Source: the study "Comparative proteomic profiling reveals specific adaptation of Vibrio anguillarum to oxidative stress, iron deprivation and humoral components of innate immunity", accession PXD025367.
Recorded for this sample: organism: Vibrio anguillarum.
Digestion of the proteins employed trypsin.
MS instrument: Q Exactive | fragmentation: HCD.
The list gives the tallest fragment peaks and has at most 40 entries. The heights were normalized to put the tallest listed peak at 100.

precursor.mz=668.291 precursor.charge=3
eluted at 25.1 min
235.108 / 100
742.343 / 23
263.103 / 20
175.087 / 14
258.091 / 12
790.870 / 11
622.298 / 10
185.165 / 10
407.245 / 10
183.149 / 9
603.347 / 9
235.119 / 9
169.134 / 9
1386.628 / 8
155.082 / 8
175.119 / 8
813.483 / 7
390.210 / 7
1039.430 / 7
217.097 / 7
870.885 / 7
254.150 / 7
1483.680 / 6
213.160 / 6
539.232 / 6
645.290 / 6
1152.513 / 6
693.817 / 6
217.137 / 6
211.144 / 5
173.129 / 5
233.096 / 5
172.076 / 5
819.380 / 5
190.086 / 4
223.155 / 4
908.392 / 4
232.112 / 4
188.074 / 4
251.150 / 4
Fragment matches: 175.119 y1; 390.210 y4; 622.298 y6; 908.392 y9; 1039.430 y10; 1152.513 y11; 645.290 y12(2+); 1386.628 y13; 693.817 y13(2+); 1483.680 y14; 742.343 y14(2+); 790.870 y15(2+); 819.380 y16(2+); 870.885 y17(2+); 263.103 b2; 539.232 b10-H2O(2+); 235.108 a2; 155.082 GP internal; 223.155 HL-CO internal; 233.096 TM internal; 235.119 PH internal; 251.150 HL internal; 258.091 CGP internal
Peptide call: DFCGPPPHLMNGDTMGGTR
Posterior probability: 99%
Elemental formula: C83H127N25O27S3
Intensity explained: 70%
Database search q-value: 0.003
Measured neutral mass: 2001.851 Da
Stretches of unproven order: D1-F2, N11-D13, T14-M15, G16-T18